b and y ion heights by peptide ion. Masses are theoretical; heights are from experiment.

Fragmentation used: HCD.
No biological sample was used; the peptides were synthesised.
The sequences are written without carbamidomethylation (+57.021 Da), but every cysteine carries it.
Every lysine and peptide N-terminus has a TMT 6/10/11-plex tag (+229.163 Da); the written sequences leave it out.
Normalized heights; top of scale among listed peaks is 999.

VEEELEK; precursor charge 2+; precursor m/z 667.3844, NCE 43
329.239	539	b1
376.276	879	y1
458.281	629	b2
505.318	430	y2
587.324	480	b3
618.402	340	y3
716.366	999	b4
747.445	210	y4
829.450	380	b5
876.488	170	y5
958.493	270	b6
1005.530	280	y6

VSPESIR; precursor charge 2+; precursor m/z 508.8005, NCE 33
175.119	849	y1
288.203	60	y2
329.239	370	b1
375.235	539	y3
416.271	280	b2
601.330	180	y5
642.366	759	b4
688.362	470	y6
729.398	999	b5
842.482	260	b6

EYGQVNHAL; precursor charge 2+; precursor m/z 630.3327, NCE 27
203.139	10	y2
340.198	130	y3
359.213	20	b1
454.241	50	y4
522.276	10	b2
529.267	929	b7^2
553.309	10	y5
564.785	999	b8^2
579.298	10	b3
707.356	60	b4
806.425	70	b5
920.468	190	b6

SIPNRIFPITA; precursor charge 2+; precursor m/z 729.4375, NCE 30
191.103	320	y2
304.187	20	y3
399.245	210	b5^2
401.239	420	y4
430.286	330	b2
455.787	100	b6^2
529.321	519	b7^2
548.308	90	y5
577.848	380	b8^2
634.390	999	b9^2
641.382	30	b4
684.914	779	b10^2
797.483	40	b5
910.567	40	b6
1028.589	160	y9
1057.636	210	b7
1267.772	60	b9

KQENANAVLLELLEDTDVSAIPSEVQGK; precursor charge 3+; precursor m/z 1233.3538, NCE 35
376.276	70	y1
433.297	130	y2
479.790	10	b4^2
487.279	30	y7^2
561.356	140	y3
572.330	80	b6^2
587.428	20	b1
607.848	250	b7^2
657.383	460	b8^2
660.424	70	y4
713.925	500	b9^2
715.487	10	b2
770.467	280	b10^2
789.467	30	y5
834.988	729	b11^2
844.529	20	b3
876.499	40	y6
891.530	300	b12^2
948.072	70	b13^2
958.572	30	b4
973.552	999	y7
1012.593	70	b14^2
1029.609	30	b5
1070.107	120	b15^2
1086.636	140	y8
1120.631	30	b16^2
1143.652	40	b6
1157.673	100	y9
1178.144	190	b17^2
1214.689	80	b7
1227.678	50	b18^2
1244.705	190	y10
1271.194	40	b19^2
1313.758	130	b8
1343.773	60	y11
1426.842	90	b9
1458.800	30	y12
1539.926	50	b10
1559.848	30	y13
1668.969	50	b11
1674.875	30	y14
1782.053	30	b12
1803.917	30	y15
1895.137	10	b13
1917.001	10	y16

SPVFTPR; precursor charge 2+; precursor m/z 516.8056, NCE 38
175.119	706	y1
272.172	369	y2
317.202	999	b1
358.708	43	y6^2
373.219	65	y3
414.255	33	b2
513.323	836	b3
520.288	141	y4
619.356	87	y5
660.392	717	b4
716.409	879	y6
761.440	456	b5

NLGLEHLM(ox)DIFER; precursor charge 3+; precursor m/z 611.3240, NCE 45
175.119	460	y1
226.119	30	y3^2
304.162	50	y2
344.213	440	b1
447.256	180	b6^2
451.230	100	y3
457.297	270	b2
503.798	20	b7^2
514.319	999	b3
564.314	450	y4
627.403	539	b4
634.829	10	b9^2
679.341	120	y5
756.445	629	b5
893.504	20	b6

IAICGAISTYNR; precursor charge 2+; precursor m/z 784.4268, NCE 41
175.119	919	y1
289.162	100	y2
343.254	979	b1
414.291	999	b2
452.225	110	y3
527.375	370	b3
553.273	80	y4
640.305	130	y5
687.406	210	b4
744.428	529	b5
753.389	80	y6
815.465	659	b6
824.426	70	y7
881.448	210	y8
928.549	130	b7
1015.581	80	b8
1041.478	270	y9
1154.562	150	y10
1225.599	360	y11
1393.735	90	b11